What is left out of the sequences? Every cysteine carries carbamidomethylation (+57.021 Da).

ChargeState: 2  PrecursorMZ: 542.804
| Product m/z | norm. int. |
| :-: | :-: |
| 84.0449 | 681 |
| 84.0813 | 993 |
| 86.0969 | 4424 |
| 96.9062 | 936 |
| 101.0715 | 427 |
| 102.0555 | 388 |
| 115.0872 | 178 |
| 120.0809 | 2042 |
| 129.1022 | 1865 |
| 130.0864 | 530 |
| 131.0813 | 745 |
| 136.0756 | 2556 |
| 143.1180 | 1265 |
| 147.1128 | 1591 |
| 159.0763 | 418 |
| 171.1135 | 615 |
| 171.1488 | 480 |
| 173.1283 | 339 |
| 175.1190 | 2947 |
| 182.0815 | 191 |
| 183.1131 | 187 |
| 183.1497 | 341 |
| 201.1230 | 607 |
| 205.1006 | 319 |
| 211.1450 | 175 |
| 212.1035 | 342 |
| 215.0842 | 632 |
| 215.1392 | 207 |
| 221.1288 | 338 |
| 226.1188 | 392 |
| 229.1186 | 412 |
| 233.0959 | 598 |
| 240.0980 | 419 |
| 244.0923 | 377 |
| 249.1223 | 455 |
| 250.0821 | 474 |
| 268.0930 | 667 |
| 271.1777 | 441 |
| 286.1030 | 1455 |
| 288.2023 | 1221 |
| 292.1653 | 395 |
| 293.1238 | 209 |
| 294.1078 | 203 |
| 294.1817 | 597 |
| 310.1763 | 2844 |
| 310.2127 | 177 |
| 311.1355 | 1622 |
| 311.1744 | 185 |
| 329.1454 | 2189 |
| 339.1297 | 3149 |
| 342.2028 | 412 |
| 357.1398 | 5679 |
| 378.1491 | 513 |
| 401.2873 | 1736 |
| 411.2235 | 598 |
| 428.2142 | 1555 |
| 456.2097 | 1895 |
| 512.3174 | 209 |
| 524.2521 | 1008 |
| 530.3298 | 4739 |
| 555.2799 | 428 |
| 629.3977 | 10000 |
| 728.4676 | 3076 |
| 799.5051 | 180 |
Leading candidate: [Gln->pyro-Glu]-QSSAVVELLR (confidence 99%)
Modified residues: cyclisation to pyroglutamate on the N-terminus | Share of listed intensity explained: 67% | Backbone bonds with an ion: 7 of 9 | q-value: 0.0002
Peak identities: [(84.0449, "a1"), (86.0969, "Imm-L/I"), (101.0715, "Imm-Q"), (102.0555, "Imm-E"), (131.0813, "int(SA-CO)"), (143.1180, "int(AV-CO)"), (159.0763, "int(SA)"), (171.1135, "int(AV)"), (175.1190, "y1"), (201.1230, "int(VE-CO)"), (229.1186, "int(VE)"), (268.0930, "b3-H2O"), (271.1777, "y2-NH3"), (286.1030, "b3"), (288.2023, "y2"), (329.1454, "a4"), (339.1297, "b4-H2O"), (342.2028, "int(VEL)"), (357.1398, "b4"), (401.2873, "y3"), (428.2142, "a5"), (456.2097, "b5"), (512.3174, "y4-H2O"), (530.3298, "y4"), (555.2799, "b6"), (629.3977, "y5"), (728.4676, "y6"), (799.5051, "y7")]

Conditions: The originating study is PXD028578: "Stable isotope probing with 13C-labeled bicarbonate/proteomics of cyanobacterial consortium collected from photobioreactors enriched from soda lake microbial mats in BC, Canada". Sample from Phormidium sp. OSCR. Conditions of this sample: material: cell pellet; treatment: 13C-bicarbonate (2% 13C); setting: stirred photobioreactor, 16:8 h light:dark. Proteolysis: trypsin. Recorded with HCD fragmentation (instrument: Q Exactive).